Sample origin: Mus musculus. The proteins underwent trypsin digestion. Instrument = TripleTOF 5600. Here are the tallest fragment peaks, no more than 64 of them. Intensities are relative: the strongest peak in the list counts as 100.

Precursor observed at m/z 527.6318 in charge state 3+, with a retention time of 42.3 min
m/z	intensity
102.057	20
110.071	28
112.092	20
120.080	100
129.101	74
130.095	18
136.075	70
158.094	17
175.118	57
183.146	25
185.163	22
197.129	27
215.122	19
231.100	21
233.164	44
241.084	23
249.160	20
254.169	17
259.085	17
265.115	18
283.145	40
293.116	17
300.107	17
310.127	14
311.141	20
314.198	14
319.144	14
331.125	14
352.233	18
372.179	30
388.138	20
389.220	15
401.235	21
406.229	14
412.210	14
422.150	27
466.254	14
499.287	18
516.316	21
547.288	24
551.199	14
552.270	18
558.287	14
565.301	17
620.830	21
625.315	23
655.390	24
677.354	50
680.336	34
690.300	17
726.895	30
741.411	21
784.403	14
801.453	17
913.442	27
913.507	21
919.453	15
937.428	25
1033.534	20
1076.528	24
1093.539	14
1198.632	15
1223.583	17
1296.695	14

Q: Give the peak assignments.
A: y(1)+ = 175.118, y(6)+ = 801.453, y(6)++ = 401.235, y(8)++ = 547.288, y(9)++ = 620.830, y(10)++ = 677.354, y(11)++ = 726.895, y(1)-NH3+ = 158.094, y(2)-NH3+ = 314.198, y(5)-NH3+ = 655.390, y(8)-NH3+ = 1076.528, y(9)-NH3+ = 1223.583, int(YEEE) = 551.199, F immonium = 120.080, Y immonium = 136.075

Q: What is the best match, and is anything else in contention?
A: KVLFYEEELVRR
Estimated confidence: firm, 99%
Also possible: nothing close

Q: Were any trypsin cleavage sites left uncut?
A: 2, located after K1 and R11.